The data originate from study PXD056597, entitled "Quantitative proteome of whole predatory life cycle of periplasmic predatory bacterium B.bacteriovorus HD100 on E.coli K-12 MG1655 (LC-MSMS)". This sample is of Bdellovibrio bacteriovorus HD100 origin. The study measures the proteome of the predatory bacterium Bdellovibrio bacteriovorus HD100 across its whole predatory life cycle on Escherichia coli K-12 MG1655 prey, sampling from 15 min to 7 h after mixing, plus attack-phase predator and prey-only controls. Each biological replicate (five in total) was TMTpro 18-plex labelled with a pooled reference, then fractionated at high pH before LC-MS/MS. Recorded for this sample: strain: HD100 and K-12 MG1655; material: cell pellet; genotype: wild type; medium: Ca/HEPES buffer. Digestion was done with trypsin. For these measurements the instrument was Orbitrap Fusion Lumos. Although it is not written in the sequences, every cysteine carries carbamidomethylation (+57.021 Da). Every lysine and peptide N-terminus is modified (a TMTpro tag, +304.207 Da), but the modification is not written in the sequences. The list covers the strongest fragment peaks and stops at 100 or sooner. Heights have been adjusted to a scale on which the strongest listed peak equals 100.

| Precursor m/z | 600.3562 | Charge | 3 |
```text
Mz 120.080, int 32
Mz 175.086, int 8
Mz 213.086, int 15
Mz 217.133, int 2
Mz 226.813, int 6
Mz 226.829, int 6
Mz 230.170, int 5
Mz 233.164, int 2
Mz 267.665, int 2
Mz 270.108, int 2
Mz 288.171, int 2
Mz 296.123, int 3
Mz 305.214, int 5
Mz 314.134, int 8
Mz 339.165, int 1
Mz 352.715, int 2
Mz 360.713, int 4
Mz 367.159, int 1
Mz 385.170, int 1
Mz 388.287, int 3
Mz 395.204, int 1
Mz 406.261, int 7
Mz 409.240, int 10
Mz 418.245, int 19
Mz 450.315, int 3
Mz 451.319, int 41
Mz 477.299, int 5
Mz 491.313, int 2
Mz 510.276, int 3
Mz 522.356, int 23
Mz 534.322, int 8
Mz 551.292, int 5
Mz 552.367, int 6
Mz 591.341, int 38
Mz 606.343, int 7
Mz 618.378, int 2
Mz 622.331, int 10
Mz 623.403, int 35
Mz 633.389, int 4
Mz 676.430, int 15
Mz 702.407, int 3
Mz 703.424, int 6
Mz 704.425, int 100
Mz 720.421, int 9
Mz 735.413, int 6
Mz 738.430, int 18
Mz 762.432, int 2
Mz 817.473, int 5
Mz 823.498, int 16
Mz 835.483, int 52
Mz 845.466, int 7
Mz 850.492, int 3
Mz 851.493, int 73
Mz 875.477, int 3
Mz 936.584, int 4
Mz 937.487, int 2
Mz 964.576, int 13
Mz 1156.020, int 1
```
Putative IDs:
1. TAGGLFIPDTAK, probability 99%
PTMs: only the fixed ones | Calculated monoisotopic mass: 1798.0486 Da | Precursor error: -1.0 ppm | Matched intensity: 83% | Bond coverage: 11 of 11 | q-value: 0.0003 | Neutral mass: 1798.047 Da | Stretches of unproven order: none
Identified fragments: 120.080 is immonium F | 213.086 is int(PD) | 296.123 is int(PDT-H2O) | 305.214 is cleaved tag | 314.134 is int(PDT) | 360.713 is y4-H2O++ | 385.170 is int(PDTA) | 406.261 is b1+ | 409.240 is y5-H2O++ | 418.245 is y5++ | 451.319 is y1+ | 477.299 is b2+ | 522.356 is y2+ | 534.322 is b3+ | 591.341 is b4+ | 623.403 is y3+ | 676.430 is a5+ | 704.425 is b5+ | 720.421 is y4-H2O+ | 738.430 is y4+ | 817.473 is y5-H2O+ | 823.498 is a6+ | 835.483 is y5+ | 851.493 is b6+ | 936.584 is a7+ | 964.576 is b7+